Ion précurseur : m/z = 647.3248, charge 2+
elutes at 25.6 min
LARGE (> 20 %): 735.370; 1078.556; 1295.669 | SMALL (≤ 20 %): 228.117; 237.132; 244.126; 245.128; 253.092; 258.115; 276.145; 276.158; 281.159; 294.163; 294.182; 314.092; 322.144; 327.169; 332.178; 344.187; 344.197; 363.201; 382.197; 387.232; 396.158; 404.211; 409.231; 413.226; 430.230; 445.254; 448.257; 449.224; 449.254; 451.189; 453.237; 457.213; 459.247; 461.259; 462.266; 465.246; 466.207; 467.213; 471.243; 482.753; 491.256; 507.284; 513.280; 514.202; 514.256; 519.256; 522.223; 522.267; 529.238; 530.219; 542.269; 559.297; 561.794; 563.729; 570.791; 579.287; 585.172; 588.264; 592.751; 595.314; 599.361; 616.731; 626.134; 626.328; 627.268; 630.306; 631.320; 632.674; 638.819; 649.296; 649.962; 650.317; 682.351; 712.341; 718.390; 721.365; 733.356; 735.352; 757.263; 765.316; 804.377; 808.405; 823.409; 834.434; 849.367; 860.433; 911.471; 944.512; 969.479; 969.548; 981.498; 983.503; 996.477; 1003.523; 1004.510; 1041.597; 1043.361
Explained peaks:
  344.197 int. PFV
  363.201 y3
  462.266 y4
  491.256 y9^2
  542.269 b5-NH3
  559.297 b5
  638.819 parent-NH3^2
  735.370 y7
  834.434 y8
  981.498 y9
  1078.556 y10
Peptide candidates:
#1 SQPFVSGEVSTR - firm, 99%
Modifications: none; Chemical formula: C55H88N16O20; Calculated monoisotopic mass: 1292.6361 Da; Intensity explained: 39%; Bond coverage: 6 of 11; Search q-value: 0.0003; Protein match: Urea carboxylase (CCNA_01905, A0A0H3C9E1)

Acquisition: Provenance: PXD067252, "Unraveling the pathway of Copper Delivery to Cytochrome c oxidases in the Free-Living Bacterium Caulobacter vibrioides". Sample organism: Caulobacter vibrioides NA1000. Sample conditions: strain: NA1000; material: whole cells. Proteolysis was carried out with trypsin. MS used: timsTOF Pro.